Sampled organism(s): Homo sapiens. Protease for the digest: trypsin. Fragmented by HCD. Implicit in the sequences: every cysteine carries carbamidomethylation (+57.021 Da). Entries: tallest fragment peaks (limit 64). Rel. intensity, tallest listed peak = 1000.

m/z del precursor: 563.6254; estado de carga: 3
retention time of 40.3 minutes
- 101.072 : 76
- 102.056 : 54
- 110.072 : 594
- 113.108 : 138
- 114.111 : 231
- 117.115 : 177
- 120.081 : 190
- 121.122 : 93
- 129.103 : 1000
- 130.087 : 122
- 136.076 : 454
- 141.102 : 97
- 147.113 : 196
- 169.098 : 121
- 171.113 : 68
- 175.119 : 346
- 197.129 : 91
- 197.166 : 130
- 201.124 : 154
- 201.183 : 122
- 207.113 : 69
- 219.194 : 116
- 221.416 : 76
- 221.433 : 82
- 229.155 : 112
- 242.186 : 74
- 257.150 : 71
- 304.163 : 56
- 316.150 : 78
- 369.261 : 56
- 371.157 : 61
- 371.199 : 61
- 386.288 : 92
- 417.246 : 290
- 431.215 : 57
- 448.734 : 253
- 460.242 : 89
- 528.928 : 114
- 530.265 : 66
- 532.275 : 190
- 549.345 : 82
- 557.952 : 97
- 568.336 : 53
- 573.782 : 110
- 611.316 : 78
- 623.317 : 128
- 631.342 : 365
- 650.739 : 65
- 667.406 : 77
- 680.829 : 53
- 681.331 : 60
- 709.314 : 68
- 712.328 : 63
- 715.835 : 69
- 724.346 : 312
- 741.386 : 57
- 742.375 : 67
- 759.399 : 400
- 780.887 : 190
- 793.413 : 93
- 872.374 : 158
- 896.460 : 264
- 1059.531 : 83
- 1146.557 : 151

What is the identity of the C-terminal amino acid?
R (arginine).

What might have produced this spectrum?
KLSDVSYHQVDLER
Confidence: 99%
Could also be: none found

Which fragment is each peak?
101.072 [imm(Q)], 102.056 [imm(E)], 110.072 [imm(H)], 136.076 [imm(Y)], 175.119 [y1], 201.124 [int LS], 242.186 [b2], 304.163 [y2], 316.150 [int LSD], 371.199 [y6-H2O^2], 417.246 [y3], 448.734 [y7^2], 530.265 [y8^2], 532.275 [y4], 557.952 [parent-NH3^3], 573.782 [y9^2], 623.317 [y10^2], 631.342 [y5], 680.829 [y11^2], 681.331 [y11^2 13C], 715.835 [y12-NH3^2], 724.346 [y12^2], 741.386 [y6-H2O], 742.375 [y6-NH3], 759.399 [y6], 780.887 [y13^2], 793.413 [b7], 896.460 [y7], 1059.531 [y8], 1146.557 [y9]

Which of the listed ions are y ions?
y1, y2, y3, y4, y5, y6, y7, y8, y9, y10, y11, y12 and y13.

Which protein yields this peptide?
Dixin (DIXDC1, Q155Q3), residues 447 to 460.